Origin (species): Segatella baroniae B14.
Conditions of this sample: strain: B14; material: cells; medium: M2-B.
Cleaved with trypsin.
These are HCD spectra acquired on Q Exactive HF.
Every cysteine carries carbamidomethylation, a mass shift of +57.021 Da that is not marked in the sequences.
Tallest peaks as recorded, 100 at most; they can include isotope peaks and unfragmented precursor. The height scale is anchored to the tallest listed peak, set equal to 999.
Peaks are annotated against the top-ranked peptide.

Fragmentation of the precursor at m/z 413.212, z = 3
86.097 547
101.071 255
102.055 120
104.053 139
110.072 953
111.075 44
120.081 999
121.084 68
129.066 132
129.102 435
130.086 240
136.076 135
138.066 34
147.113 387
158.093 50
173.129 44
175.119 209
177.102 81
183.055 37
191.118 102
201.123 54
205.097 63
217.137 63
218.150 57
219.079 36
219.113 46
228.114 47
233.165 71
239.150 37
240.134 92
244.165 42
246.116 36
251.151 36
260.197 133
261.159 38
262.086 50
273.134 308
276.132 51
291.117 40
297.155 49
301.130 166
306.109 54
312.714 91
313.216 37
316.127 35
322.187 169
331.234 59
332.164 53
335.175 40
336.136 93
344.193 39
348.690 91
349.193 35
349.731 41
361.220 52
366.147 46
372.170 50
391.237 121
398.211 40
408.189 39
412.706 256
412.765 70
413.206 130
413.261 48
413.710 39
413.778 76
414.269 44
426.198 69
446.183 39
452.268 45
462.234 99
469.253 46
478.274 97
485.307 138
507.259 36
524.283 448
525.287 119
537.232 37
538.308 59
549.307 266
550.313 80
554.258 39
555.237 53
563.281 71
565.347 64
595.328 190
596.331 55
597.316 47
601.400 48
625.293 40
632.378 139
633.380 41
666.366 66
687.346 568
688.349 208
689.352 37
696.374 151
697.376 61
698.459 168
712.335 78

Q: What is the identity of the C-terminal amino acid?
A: It is lysine (K).

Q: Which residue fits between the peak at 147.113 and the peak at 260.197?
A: Gap of 113.084 observed, consistent with residue mass 113.084 for leucine or isoleucine (L/I).

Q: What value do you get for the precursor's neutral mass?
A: 1236.614 Da = 3 × (m/z − 1.00728).

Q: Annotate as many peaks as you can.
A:
- y1, 147.11
- y2, 260.20
- y3, 391.24
- y4, 538.31
- y5, 595.33
- y6, 666.37
- y7^2, 398.21
- y1-18, 129.10
- y1-17, 130.09
- b2-18, 239.15
- b2-17, 240.13
- b2-18^2, 120.08
- b3-17, 297.16
- b4-17, 426.20
- b5-18, 554.26
- b5-17, 555.24
- b6-18, 625.29
- a1, 101.07
- GFM internal, 336.14
- imm L/I, 86.10
- imm E, 102.06
- imm M, 104.05
- y5 iso1, 596.33

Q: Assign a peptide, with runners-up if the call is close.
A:
  QKGEEAGFMIK	firm, 99%
Probably mixed in: GAFAM(ox)LAK, charge 2, m/z 412.72; its peaks: b2 129.07, y2 218.15, b3 276.13, y3 331.23, y5 549.31, y6 696.37